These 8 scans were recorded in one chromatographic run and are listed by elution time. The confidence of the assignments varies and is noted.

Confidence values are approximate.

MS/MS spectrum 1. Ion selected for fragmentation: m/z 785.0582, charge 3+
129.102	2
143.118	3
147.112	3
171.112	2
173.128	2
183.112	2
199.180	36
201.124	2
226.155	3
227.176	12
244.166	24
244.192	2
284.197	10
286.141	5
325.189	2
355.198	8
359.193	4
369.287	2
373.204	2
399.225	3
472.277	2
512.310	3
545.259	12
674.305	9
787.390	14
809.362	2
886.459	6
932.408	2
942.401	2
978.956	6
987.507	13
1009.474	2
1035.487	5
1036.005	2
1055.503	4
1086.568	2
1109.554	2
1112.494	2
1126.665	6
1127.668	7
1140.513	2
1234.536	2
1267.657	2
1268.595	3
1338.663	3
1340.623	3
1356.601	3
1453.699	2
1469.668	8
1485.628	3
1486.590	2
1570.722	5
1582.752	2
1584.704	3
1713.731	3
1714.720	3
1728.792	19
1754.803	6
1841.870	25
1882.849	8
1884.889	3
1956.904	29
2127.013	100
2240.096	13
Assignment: none found

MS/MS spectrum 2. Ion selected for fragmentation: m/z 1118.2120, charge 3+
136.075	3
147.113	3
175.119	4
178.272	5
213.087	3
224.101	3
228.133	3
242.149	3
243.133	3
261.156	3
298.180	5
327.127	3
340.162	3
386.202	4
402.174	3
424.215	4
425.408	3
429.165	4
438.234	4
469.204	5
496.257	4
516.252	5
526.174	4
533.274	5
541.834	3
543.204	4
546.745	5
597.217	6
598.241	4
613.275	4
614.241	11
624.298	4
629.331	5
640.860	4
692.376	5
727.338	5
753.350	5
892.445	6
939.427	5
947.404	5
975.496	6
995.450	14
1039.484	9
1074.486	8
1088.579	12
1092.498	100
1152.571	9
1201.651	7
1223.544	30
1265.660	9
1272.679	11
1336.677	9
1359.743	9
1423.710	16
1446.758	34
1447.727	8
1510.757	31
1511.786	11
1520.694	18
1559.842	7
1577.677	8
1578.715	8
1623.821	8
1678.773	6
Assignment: SAINFIGMGVSGGEIGALTGPSLMPGGQEEAYNK
Confidence in the match: highly likely
Peak labels:
147.113 → y1
261.156 → y2
424.215 → y3
624.298 → y5
753.350 → y6
995.450 → y9
1092.498 → y10
546.745 → y10++
1223.544 → y11
1520.694 → y14
1678.773 → y16
386.202 → b4
533.274 → b5
1074.486 → y10-H2O
516.252 → b5-NH3
629.331 → b6-NH3
242.149 → int. IGA
340.162 → int. PGGQ
469.204 → int. PGGQE
136.075 → Imm-Y

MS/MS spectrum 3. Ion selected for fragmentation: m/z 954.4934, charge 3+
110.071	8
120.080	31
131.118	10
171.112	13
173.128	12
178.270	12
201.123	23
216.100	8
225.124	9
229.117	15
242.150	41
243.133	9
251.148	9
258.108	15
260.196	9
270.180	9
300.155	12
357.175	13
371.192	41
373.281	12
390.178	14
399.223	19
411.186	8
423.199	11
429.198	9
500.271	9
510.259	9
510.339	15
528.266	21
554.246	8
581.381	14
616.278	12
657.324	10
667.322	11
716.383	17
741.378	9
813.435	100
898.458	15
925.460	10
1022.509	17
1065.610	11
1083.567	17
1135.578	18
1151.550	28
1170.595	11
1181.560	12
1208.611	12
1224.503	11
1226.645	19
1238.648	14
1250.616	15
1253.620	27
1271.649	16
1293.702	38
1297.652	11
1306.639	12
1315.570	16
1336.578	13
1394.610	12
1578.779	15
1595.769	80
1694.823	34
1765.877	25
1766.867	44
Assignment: IQEVEGLEVVAVNDLT(-18.01)DDDMLAHLLK
Confidence in the match: less likely
Next best: IQEVEGLEVVAVND(-18.01)LTDDDMLAHLLK, less likely; IQEVEGLEVVAVNDLTD(-18.01)DDMLAHLLK, less likely; IQEVEGLEVVAVNDLTDD(-18.01)DMLAHLLK, less likely
Peak labels under the best match:
260.196 → y2
373.281 → y3
510.339 → y4
581.381 → y5
1170.595 → y10
1253.620 → y11
741.378 → y13++
1595.769 → y14
1694.823 → y15
1765.877 → y16
242.150 → b2
371.192 → b3
898.458 → b8
225.124 → b2-NH3
270.180 → int. VVA
300.155 → int. EGL
357.175 → int. QEV
399.223 → int. VEGL
429.198 → int. EGLE
110.071 → Imm-H
1766.867 → y16 13C

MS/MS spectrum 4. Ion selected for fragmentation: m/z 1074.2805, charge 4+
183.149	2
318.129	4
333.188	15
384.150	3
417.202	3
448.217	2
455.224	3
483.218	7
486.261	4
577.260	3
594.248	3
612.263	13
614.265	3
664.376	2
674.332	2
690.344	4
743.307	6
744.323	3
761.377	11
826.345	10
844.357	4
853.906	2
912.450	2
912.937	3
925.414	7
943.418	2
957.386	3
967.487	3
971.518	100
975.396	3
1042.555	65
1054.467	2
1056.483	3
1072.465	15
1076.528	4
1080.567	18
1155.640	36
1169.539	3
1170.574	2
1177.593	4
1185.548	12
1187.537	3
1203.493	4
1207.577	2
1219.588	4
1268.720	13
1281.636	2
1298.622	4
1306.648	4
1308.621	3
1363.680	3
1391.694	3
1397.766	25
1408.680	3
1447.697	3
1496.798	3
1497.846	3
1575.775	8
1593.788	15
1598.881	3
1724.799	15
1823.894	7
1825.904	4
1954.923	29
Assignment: TTDVTGVVH(+57.02)LPEGTEMVMPGDNVEMTVELIAPIAIEDGTR
Confidence in the match: more likely than not
Peak labels:
333.188 → y3
448.217 → y4
577.260 → y5
690.344 → y6
761.377 → y7
971.518 → y9
486.261 → y9++
1042.555 → y10
1155.640 → y11
1268.720 → y12
1397.766 → y13
1170.574 → y22++
1207.577 → y33+++
318.129 → b3
417.202 → b4
674.332 → b7
967.487 → b9
1080.567 → b10
1306.648 → b12
1363.680 → b13
1593.788 → b15
1724.799 → b16
1823.894 → b17
912.450 → b17++
1954.923 → b18
1169.539 → b22++
1575.775 → b15-H2O
853.906 → b16-H2O++
384.150 → int. PGDN
483.218 → int. PGDNV
612.263 → int. PGDNVE

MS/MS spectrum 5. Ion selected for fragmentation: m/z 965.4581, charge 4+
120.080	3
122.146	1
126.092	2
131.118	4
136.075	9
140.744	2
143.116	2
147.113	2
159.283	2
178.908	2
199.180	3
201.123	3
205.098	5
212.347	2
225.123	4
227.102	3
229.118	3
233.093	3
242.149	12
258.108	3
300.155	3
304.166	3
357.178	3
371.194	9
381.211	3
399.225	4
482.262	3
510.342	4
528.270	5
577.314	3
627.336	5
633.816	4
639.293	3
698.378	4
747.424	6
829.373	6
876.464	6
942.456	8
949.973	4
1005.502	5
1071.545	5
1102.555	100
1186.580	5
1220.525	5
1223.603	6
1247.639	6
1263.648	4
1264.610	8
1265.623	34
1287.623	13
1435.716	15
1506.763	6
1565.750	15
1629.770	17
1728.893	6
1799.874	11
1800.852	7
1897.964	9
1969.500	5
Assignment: AEASDVANAIYDGTDAVMLSGETAAGLYPEEAVK(+42.01)TMR
Confidence in the match: about even
Peak labels:
577.314 → y4
747.424 → y6
876.464 → y7
1005.502 → y8
1102.555 → y9
1265.623 → y10
1435.716 → y12
1506.763 → y13
829.373 → b9
942.456 → b10
1220.525 → b12
201.123 → int. LS
227.102 → int. PE
242.149 → int. AGL
300.155 → int. EAV
126.092 → Imm-K(ac)-NH3
136.075 → Imm-Y

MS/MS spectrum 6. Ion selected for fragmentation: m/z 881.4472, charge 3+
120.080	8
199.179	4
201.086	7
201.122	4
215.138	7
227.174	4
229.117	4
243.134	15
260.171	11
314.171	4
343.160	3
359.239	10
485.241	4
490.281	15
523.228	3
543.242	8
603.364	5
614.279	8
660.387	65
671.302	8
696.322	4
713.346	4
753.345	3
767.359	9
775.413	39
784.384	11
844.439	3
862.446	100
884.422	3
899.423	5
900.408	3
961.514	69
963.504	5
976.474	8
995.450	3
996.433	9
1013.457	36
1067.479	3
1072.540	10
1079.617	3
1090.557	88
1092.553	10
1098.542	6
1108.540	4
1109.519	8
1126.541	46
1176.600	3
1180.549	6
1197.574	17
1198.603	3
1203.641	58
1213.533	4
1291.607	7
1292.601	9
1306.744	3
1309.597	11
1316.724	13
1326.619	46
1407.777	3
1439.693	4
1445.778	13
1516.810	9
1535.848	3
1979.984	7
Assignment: IENQEGIDNIAEILEVSDGLMVAR(+14.02)
Confidence in the match: highly likely
Peak labels:
260.171 → y2
359.239 → y3
490.281 → y4
603.364 → y5
660.387 → y6
775.413 → y7
862.446 → y8
961.514 → y9
1090.557 → y10
1203.641 → y11
1316.724 → y12
1445.778 → y13
1516.810 → y14
243.134 → b2
485.241 → b4
614.279 → b5
671.302 → b6
784.384 → b7
1013.457 → b9
1126.541 → b10
1197.574 → b11
1326.619 → b12
1439.693 → b13
844.439 → y8-H2O
1072.540 → y10-H2O
767.359 → b7-NH3
995.450 → b9-H2O
996.433 → b9-NH3
1109.519 → b10-NH3
1180.549 → b11-NH3
1309.597 → b12-NH3
215.138 → a2
1098.542 → a10
199.179 → int. IL-CO
201.086 → int. AE
201.122 → int. ID-CO
227.174 → int. IL
229.117 → int. ID
314.171 → int. IAE
343.160 → int. IDN

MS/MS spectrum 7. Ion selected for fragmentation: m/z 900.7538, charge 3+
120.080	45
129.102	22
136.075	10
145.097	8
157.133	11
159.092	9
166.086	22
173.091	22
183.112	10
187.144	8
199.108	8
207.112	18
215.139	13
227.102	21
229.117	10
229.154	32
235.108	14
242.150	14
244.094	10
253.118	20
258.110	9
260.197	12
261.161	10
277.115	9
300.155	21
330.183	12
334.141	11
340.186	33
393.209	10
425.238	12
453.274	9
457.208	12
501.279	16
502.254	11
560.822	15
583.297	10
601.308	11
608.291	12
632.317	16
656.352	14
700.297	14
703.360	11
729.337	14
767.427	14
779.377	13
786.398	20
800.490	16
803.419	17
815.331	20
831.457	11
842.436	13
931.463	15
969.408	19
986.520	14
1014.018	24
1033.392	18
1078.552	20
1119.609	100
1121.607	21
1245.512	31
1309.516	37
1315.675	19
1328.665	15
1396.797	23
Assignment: TALTDVTTQFVTIFESMDNEYM(+15.99)K
Confidence in the match: almost certain
Peak labels:
457.208 → y3
700.297 → y5
815.331 → y6
1033.392 → y8
1309.516 → y10
173.091 → b2
502.254 → b5
601.308 → b6
803.419 → b8
931.463 → b9
1078.552 → b10
129.102 → y1-H2O
1245.512 → y10-CH4SO
145.097 → a2
120.080 → Imm-F
136.075 → Imm-Y

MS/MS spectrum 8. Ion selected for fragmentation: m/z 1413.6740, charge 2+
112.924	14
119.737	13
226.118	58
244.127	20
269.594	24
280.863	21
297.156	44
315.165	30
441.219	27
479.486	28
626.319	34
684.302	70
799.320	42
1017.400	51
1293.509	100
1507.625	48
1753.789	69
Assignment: AATALTDVTTQFVTIFESMDNEYMK
Confidence in the match: highly likely
Peak labels:
441.219 → y3
684.302 → y5
799.320 → y6
1017.400 → y8
1293.509 → y10
1507.625 → y12
1753.789 → y14
244.127 → b3
315.165 → b4
226.118 → b3-H2O
297.156 → b4-H2O
626.319 → b7-H2O

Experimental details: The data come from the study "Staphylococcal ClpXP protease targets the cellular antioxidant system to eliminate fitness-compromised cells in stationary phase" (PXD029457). Organism of origin: Staphylococcus aureus. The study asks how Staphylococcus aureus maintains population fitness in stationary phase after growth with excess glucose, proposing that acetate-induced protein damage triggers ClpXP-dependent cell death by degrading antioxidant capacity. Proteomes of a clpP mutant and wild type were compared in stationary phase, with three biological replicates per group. Protease for the digest: trypsin. Acquisition instrument: Orbitrap Fusion Lumos.